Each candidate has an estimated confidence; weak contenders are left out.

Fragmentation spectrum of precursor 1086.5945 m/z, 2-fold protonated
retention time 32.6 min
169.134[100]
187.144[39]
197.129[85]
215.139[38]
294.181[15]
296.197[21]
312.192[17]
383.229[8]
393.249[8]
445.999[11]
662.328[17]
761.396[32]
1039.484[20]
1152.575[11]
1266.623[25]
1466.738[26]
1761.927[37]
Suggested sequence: TLPVPVVSLNIYDVGPTTMR (highly likely, 90%)
Modified residues: none | Molecular formula: C98H162N24O29S | Calculated mass: 2171.1660 Da | Precursor error: +3.9 ppm | Cleavages seen: 9 of 19 | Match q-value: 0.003 | Protein match: Collagen alpha-1(XII) chain (COL12A1, A0A3Q2HPX3) | Species: Equus caballus | Residues the ladder does not order: T1-L2, P5-V7, S8-L9, Y12-D13, G15-R20
Explained peaks: 662.328 y6, 761.396 y7 +V, 1039.484 y9 +YD, 1152.575 y10 +I, 1266.623 y11 +N, 1466.738 y13 +SL, 1761.927 y16 +PVV, 215.139 b2 +TL, 312.192 b3 +P, 197.129 b2-18, 294.181 b3-18, 393.249 b4-18, 187.144 a2, 296.197 internal VPV, 383.229 internal PVVS

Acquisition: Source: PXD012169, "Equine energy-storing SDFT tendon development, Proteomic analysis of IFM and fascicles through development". Organism of origin: Equus caballus. Recorded for this sample: material: superficial digital flexor tendon fascicles; time: foetus (6-9 months gestation). Protease used: trypsin. Instrument: Q Exactive.